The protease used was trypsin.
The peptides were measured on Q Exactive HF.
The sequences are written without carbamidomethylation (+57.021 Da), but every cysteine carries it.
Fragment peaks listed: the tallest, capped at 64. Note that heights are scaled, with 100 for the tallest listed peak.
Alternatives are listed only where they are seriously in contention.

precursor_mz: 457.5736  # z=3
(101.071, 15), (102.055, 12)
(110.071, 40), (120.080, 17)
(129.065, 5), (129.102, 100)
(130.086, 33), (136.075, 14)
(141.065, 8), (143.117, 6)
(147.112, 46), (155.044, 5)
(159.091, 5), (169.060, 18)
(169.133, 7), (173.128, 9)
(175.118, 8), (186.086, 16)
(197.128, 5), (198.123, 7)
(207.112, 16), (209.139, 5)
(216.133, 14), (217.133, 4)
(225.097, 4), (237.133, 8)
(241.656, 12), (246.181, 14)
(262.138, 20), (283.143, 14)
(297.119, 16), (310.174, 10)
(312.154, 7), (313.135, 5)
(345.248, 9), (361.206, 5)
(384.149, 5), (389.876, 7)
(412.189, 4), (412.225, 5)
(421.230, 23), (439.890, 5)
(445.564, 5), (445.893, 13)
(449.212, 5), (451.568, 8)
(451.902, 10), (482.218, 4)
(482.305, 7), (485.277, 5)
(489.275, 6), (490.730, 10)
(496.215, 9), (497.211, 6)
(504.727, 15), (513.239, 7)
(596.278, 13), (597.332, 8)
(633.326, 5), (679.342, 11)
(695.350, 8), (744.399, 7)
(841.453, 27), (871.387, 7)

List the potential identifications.
* EGQSKPFDHVVK (99%)

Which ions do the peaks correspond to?
101.071 imm Q
102.055 a1
110.071 imm H
120.080 imm F
129.102 y1-H2O
130.086 y1-NH3
147.112 y1
169.060 b2-H2O
173.128 y3^2
186.086 internal-GQ
198.123 internal-SK-H2O
209.139 internal-HV-CO
216.133 internal-SK
237.133 internal-HV
241.656 y4^2
246.181 y2
297.119 b3-H2O
345.248 y3
384.149 b4-H2O
412.225 y7-H2O^2
421.230 y7^2
451.568 parent-H2O^3
451.902 parent-H2O^3 iso1
482.305 y4
485.277 y8^2
497.211 internal-PFDH
504.727 b9-H2O^2
596.278 internal-PFDHV
597.332 y5
695.350 internal-PFDHVV
744.399 y6
841.453 y7
871.387 b8-H2O

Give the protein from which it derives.
alanine transaminase (LOC116300404, A0A6P8ICA3, Actinia tenebrosa), residues 73 to 84.

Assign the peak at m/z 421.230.
m/z 421.230 represents y7^2, namely the last 7 residues (PFDHVVK), charge 2+.

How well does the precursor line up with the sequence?
With a calculated m/z of 457.5736, the error comes to 0.0 ppm.